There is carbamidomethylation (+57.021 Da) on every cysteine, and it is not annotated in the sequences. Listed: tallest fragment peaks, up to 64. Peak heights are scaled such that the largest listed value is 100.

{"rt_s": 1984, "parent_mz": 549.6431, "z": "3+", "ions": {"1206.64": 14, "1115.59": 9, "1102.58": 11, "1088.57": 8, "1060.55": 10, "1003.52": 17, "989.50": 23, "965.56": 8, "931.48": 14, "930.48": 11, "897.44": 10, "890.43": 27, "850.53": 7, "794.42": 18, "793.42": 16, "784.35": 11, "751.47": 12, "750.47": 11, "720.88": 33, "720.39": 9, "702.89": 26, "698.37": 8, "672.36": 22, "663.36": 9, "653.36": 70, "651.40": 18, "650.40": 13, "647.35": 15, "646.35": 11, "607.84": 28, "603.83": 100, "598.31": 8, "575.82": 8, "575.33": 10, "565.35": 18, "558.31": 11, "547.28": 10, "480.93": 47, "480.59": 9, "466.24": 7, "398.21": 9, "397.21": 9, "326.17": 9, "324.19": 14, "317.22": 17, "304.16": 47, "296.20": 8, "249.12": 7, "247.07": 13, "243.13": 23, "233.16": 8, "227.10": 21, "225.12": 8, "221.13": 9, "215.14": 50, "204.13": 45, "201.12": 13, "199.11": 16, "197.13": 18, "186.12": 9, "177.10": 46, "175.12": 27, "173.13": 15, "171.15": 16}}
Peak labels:
186.12: y2-H2O
204.13: y2
215.14: a2
225.12: b2-H2O
243.13: b2
317.22: y3
324.19: b3-H2O
603.83: y11++
653.36: y12++
702.89: y13++
1206.64: y11
Possible identities:
1) ELVVGGLDRVYEIGK	very likely, 90%
Modified residues: none
Monoisotopic mass: 1645.9039 Da
Precursor mass error: +2.2 ppm
Explained intensity: 32%
Bond coverage: 5 of 14
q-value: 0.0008
Measured neutral mass: 1645.907 Da
Stretches of unproven order: E1-L2, G5-E12, G14-K15

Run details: The specimen is from Nicotiana benthamiana. Recorded for this sample: material: leaf; treatment: vehicle (DMSO). Protein digestion was performed with trypsin. Instrument: Q Exactive; fragmentation: HCD.